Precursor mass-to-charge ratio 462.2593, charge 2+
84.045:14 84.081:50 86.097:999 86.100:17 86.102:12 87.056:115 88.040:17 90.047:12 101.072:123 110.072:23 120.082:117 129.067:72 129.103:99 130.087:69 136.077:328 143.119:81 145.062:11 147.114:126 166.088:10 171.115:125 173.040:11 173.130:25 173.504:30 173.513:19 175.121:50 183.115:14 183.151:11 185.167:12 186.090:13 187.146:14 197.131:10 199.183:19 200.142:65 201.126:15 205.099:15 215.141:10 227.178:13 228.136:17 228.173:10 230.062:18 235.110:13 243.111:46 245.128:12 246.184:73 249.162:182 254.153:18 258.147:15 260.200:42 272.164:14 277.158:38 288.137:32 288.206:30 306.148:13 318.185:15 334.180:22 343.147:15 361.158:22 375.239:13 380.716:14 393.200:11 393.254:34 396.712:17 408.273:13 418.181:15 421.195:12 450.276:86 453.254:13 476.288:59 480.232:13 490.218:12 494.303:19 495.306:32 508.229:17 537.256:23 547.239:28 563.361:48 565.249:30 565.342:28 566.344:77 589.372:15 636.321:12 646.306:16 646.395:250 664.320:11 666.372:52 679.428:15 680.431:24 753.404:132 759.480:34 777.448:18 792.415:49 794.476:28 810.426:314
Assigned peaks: 147.11 = y1 | 246.18 = y2 | 393.25 = y3 | 450.28 = y4 | 563.36 = y5 | 666.37 = y6 | 753.40 = y7 | 810.43 = y8 | 171.12 = b2 | 258.15 = b3 | 361.16 = b4 | 129.10 = y1-H2O | 130.09 = y1-NH3 | 228.17 = y2-H2O | 792.42 = y8-H2O | 396.71 = y8-H2O++ | 343.15 = b4-H2O | 143.12 = a2 | 453.25 = precursor-H2O++ | 145.06 = GS internal | 205.10 = GF internal | 318.19 = LGF internal | 421.20 = CLGF internal | 84.08 = Imm-K-NH3 | 86.10 = Imm-L/I | 120.08 = Imm-F
Proposed sequence: LGSCLGFVK, probability 0.99
PTMs: none
Formula: C42H70N10O11S
Calculated mass: 922.4946 Da
Explained intensity: 52%
Bond coverage: 8 of 8
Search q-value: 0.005
Protein: Sulfite reductase [NADPH] subunit beta (MET5, P47169)
Location: 1131-1139
Species: Saccharomyces cerevisiae
Observed mass: 922.504 Da
Residues the ladder does not order: none

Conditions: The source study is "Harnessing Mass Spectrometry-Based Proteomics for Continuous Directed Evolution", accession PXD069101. The analysed material came from Saccharomyces cerevisiae. The protein sample was treated with trypsin for digestion. The fragmentation method was HCD.